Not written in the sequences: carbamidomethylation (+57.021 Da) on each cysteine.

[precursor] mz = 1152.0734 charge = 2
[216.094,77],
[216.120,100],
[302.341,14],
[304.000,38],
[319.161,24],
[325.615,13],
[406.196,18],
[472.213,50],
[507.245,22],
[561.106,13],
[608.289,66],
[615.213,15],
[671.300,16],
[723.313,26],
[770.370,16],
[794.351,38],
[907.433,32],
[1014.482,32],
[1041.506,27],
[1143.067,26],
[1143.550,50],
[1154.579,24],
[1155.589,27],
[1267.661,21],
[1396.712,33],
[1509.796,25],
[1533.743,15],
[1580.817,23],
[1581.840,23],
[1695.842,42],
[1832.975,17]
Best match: AREDAQVAAEILEIADTTSGDK
Reliability: 99%
Also possible: none in contention
Monoisotopic mass: 2302.1288 Da | Intensity explained: 64% | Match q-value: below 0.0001 | Protein match: Annexin A6 (ANXA6, P79134) | Protein's organism: Bos taurus | Measured neutral mass: 2302.132 Da | Order taken from the database: A1-D4, A5-Q6, A8-E10, G20-K22
Matched peaks: 608.289 (y6); 472.213 (b4); 1143.550 (precursor-17^2+); 1695.842 (b16); 794.351 (y8); 1396.712 (b13); 907.433 (y9); 1041.506 (b10); 1155.589 (b11 M+1); 1143.067 (precursor-18^2+); 723.313 (y7); 1509.796 (b14); 1154.579 (b11); 319.161 (y3); 1580.817 (b15); 507.245 (y5); 1267.661 (b12); 406.196 (y4); 770.370 (b7); 671.300 (b6); 1533.743 (y15)

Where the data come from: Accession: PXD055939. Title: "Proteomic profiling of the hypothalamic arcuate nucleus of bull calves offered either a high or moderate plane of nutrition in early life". The sample comes from Bos taurus. Sample details: material: hypothalamic arcuate nucleus. Protein digestion was performed with trypsin. Setup: Q Exactive HF, HCD.